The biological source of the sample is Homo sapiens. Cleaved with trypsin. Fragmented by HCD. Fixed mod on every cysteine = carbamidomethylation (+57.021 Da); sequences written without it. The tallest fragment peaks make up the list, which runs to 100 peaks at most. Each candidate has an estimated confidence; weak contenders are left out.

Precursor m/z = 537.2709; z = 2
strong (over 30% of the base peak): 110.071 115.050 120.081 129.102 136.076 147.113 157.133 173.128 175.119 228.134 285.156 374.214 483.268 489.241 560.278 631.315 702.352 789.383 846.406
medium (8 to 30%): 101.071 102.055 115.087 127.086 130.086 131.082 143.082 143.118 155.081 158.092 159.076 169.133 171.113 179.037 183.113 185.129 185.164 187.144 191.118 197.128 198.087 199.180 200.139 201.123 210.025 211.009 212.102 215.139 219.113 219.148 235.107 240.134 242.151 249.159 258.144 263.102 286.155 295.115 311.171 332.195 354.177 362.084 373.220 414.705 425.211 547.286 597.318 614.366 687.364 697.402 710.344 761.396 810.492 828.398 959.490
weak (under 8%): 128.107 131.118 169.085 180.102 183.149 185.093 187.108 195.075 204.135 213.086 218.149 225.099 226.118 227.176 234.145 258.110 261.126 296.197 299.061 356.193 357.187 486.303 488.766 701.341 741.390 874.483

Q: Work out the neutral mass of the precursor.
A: It comes to 1072.527 Da, via (m/z − 1.00728) × 2.

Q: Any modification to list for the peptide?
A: Yes. What should be reported: carbamylation on the N-terminus.

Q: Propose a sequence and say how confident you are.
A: (carb)-ALGSAAADAQR, probability 0.99

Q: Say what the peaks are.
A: 101.071 = Imm-Q; 115.050 = b1; 158.092 = y1-NH3; 175.119 = y1; 200.139 = a2; 228.134 = b2; 240.134 = internal-LGS-H2O; 258.110 = internal-AAD; 258.144 = internal-LGS; 285.156 = b3; 354.177 = b4-H2O; 357.187 = y3-NH3; 374.214 = y3; 414.705 = y9-H2O²⁺; 425.211 = b5-H2O; 489.241 = y4; 560.278 = y5; 631.315 = y6; 702.352 = y7; 789.383 = y8; 828.398 = y9-H2O; 846.406 = y9; 959.490 = y10

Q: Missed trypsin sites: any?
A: Zero.

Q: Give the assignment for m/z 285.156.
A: The ion b3 gives the peak at m/z 285.156; it corresponds to the first 3 residues (ALG), charge 1+.